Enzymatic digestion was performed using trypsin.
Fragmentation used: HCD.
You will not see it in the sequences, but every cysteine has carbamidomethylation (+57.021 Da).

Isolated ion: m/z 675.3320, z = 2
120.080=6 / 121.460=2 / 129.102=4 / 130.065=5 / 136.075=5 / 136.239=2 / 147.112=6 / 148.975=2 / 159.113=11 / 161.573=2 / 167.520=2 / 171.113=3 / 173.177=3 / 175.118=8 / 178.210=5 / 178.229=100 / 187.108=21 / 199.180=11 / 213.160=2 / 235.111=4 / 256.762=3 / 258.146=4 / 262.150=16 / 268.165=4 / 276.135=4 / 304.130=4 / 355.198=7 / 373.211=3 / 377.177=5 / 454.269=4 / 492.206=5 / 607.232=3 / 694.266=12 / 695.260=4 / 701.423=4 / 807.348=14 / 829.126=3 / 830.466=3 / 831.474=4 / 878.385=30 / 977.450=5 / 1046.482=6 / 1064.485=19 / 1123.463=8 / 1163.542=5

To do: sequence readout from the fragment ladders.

The precursor's neutral mass is 1348.649 Da, given m/z 675.3320 and charge 2+.

The y series is read from the C-terminus and starts from water plus a proton (19.018):
y1 175.118: +156.100 = R
y2 262.150: +87.032 = S
y3 377.177: +115.027 = D
y4 492.206: +115.029 = D
y5 607.232: +115.026 = D
y6 694.266: +87.034 = S
y7 807.348: +113.082 = L/I
y8 878.385: +71.037 = A
y9 977.450: +99.065 = V
y10 1064.485: +87.035 = S
y11 1163.542: +99.057 = V
Intact peptide (MH+) less the final y ion: 186.11 = maybe S + V; order not shown

Reading the b ions from the N-terminus, with a proton (1.007) as the start:
b2 187.108: +186.101 = maybe S + V; order not shown
b4 373.211: +186.103 = maybe S + V; order not shown

Result: (186.101 Da)VSVALSDDDSR, incomplete where a mass is shown. Mass does not tell L from I, so L stands for either.

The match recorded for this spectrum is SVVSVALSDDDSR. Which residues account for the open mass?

186.101 Da is SV, whose residues add up to 186.100.
Total: 1348.647 Da calculated, 1348.649 Da from the precursor.

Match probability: 0.99
Annotation:
* 159.113 = a2+
* 171.113 = int. VA
* 175.118 = y1+
* 187.108 = b2+
* 258.146 = int. SVA
* 262.150 = y2+
* 268.165 = b3-H2O+
* 355.198 = b4-H2O+
* 373.211 = b4+
* 377.177 = y3+
* 454.269 = b5-H2O+
* 492.206 = y4+
* 607.232 = y5+
* 694.266 = y6+
* 807.348 = y7+
* 878.385 = y8+
* 977.450 = y9+
* 1046.482 = y10-H2O+
* 1064.485 = y10+
* 1163.542 = y11+